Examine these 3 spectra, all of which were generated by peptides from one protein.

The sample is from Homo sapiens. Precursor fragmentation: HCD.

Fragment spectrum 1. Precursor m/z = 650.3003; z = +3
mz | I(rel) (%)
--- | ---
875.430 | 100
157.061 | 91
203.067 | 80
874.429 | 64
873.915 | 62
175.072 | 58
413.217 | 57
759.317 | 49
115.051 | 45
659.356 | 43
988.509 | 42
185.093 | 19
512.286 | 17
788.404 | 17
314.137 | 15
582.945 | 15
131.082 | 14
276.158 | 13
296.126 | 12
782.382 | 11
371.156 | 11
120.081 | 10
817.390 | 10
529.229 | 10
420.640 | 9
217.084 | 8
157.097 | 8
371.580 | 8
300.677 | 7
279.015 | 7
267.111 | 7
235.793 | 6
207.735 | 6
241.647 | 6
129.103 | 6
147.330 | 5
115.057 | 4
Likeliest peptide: SDPSESQTELSEFVHEK
Conf.: confident
Fragment matches: 875.430 -> y7, 203.067 -> b2, 873.915 -> y15++, 175.072 -> a2, 413.217 -> y3, 659.356 -> y5, 988.509 -> y8, 185.093 -> internal PS, 512.286 -> y4, 788.404 -> y6, 314.137 -> internal PSE, 582.945 -> y15+++, 276.158 -> y2, 296.126 -> internal PSE-H2O, 120.081 -> imm(F), 529.229 -> internal PSESQ, 217.084 -> internal SE, 157.097 -> internal PS-CO, 267.111 -> internal HE, 129.103 -> y1-H2O

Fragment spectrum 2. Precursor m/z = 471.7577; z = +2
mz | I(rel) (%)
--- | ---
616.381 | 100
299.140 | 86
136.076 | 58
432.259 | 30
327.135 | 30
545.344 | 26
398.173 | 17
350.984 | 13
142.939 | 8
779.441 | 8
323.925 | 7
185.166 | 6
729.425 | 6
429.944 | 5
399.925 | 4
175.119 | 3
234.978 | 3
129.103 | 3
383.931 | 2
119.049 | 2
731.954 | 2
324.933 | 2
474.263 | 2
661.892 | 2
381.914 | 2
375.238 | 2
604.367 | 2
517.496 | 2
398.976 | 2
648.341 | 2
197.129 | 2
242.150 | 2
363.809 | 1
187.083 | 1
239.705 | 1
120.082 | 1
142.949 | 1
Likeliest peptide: YYALGSLR
Conf.: confident
Fragment matches: 616.381 -> y6, 299.140 -> a2, 136.076 -> imm(Y), 432.259 -> y4, 327.135 -> b2, 545.344 -> y5, 398.173 -> b3, 779.441 -> y7, 175.119 -> y1, 375.238 -> y3, 242.150 -> internal ALG

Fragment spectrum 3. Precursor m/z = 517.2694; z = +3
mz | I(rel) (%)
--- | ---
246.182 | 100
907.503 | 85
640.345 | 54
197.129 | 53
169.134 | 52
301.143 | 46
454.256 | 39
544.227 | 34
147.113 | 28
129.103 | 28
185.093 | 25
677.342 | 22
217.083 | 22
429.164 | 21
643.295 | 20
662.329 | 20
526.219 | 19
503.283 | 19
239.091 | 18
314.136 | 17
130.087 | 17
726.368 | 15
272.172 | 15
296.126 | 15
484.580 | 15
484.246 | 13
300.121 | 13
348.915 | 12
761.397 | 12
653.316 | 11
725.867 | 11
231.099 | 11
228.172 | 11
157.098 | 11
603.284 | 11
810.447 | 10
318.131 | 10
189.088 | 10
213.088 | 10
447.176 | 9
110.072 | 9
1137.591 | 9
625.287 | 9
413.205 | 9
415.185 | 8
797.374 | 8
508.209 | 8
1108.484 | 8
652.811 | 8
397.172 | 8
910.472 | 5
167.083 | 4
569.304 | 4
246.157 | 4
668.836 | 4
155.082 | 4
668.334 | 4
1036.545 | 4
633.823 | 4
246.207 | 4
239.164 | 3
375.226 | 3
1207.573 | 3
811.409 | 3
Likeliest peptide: VPSETEPGIHQEVK
Conf.: confident
Fragment matches: 246.182 -> y2, 907.503 -> y8, 640.345 -> y5, 197.129 -> b2, 169.134 -> a2, 454.256 -> y8++, 544.227 -> internal PSETE, 147.113 -> y1, 129.103 -> y1-H2O, 185.093 -> internal PS, 677.342 -> y12++, 217.083 -> internal SE, 643.295 -> b6, 662.329 -> internal PGIHQE, 503.283 -> y4, 314.136 -> internal PSE, 130.087 -> y1-NH3, 726.368 -> y13++ 13C, 296.126 -> internal PSE-H2O, 484.580 -> y13+++ 13C, 484.246 -> y13+++, 300.121 -> internal SET-H2O, 653.316 -> b12++ 13C, 725.867 -> y13++, 231.099 -> internal ET, 228.172 -> y2-H2O, 157.098 -> internal PS-CO, 810.447 -> y7, 318.131 -> internal SET, 189.088 -> internal SE-CO, 213.088 -> internal ET-H2O, 447.176 -> internal SETE, 110.072 -> imm(H), 1137.591 -> y10, 625.287 -> b6-H2O, 413.205 -> b4, 415.185 -> internal PSET, 797.374 -> b8, 652.811 -> b12++, 167.083 -> internal PS-H2O, 569.304 -> y10++, 668.836 -> y12-H2O++ 13C, 155.082 -> internal PG, 668.334 -> y12-H2O++, 1036.545 -> y9, 633.823 -> y11++, 375.226 -> y3

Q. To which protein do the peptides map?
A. Sterile alpha motif domain-containing protein 15 (SAMD15, Q9P1V8).

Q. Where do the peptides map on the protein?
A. VPSETEPGIHQEVK (95-108), YYALGSLR (459-466), SDPSESQTELSEFVHEK (495-511).

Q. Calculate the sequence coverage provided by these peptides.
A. Covered residues: 39/674 (6%).